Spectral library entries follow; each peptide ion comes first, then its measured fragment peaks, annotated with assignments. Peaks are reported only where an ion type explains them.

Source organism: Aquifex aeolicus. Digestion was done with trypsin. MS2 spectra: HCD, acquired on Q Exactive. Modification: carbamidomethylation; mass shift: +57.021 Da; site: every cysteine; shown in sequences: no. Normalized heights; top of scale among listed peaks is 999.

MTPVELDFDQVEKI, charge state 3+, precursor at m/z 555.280
205.100(509) a2, 233.096(415) b2, 243.170(112) y2-NH3, 260.196(999) y2, 298.176(134) TPV internal
312.135(103) b3-H2O, 326.171(972) PVE internal, 340.150(135) ELD-H2O internal, 343.160(124) DQV internal, 358.161(101) ELD internal
371.230(343) y3-H2O, 378.129(151) DFD internal, 389.238(468) y3, 391.162(137) FDQ internal, 401.220(133) a4
429.217(166) b4, 439.255(302) PVEL internal, 488.308(403) y4, 558.258(391) b5, 598.355(140) y5-H2O
599.342(356) y5-NH3, 616.368(344) y5, 653.335(125) b6-H2O, 671.343(155) b6, 701.351(108) PVELDF internal
731.394(470) y6, 758.374(119) a7, 768.364(124) b7-H2O, 786.371(207) b7, 878.466(275) y7
993.487(201) y8, 1106.581(128) y9, 1235.604(135) y10
Confidence: 99%

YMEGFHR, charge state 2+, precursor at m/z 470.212
175.119(460) y1, 267.116(635) a2, 516.266(422) y4, 627.296(143) y5-H2O, 645.309(999) y5
776.353(600) y6
Confidence: 98%

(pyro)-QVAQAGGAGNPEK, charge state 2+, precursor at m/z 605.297
172.107(32) AQ-CO internal, 183.113(81) a2, 186.087(22) AGG internal, 199.107(24) PE-CO internal, 200.103(591) AQ internal
211.107(34) b2, 227.103(83) PE internal, 254.150(73) a3, 258.144(30) y2-H2O, 271.140(46) AQA internal
276.154(35) y2, 282.145(358) b3, 299.171(346) VAQ internal, 355.198(60) y3-H2O, 373.208(609) y3
382.208(87) a4, 410.204(401) b4, 455.722(170) y10-H2O²⁺, 463.231(18) b5-H2O, 464.215(29) b5-NH3
470.223(30) y4-NH3, 481.241(250) b5, 487.250(50) y4, 491.734(22) y11-NH3²⁺, 527.248(30) y5-NH3
538.264(60) b6, 544.273(210) y5, 595.282(48) b7, 615.310(124) y6, 672.331(255) y7
711.343(25) y8-H2O, 712.331(23) y8-NH3, 729.353(999) y8, 782.375(21) y9-H2O, 783.366(29) y9-NH3
800.389(855) y9, 911.421(161) y10-NH3, 928.448(28) y10
Confidence: 99%

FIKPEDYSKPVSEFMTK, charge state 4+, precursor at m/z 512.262
181.097(164) y3-H2O²⁺, 230.150(129) y2-H2O, 233.165(844) a2, 248.160(493) y2, 261.159(138) b2
342.129(293) PED internal, 364.151(97) SEF internal, 379.200(352) y3, 469.737(322) y8²⁺, 526.269(387) y4
553.267(101) y14³⁺, 553.597(135) y14³⁺ isotope, 592.226(139) PEDYS internal, 595.962(313) y15³⁺, 655.308(141) y5
720.319(312) PEDYSK internal, 730.371(158) b6, 742.342(522) y6, 820.382(195) y14-H2O²⁺, 829.391(812) y14²⁺
829.893(940) y14²⁺ isotope, 841.408(218) y7, 920.454(112) y8-H2O, 938.463(999) y8
Confidence: 99%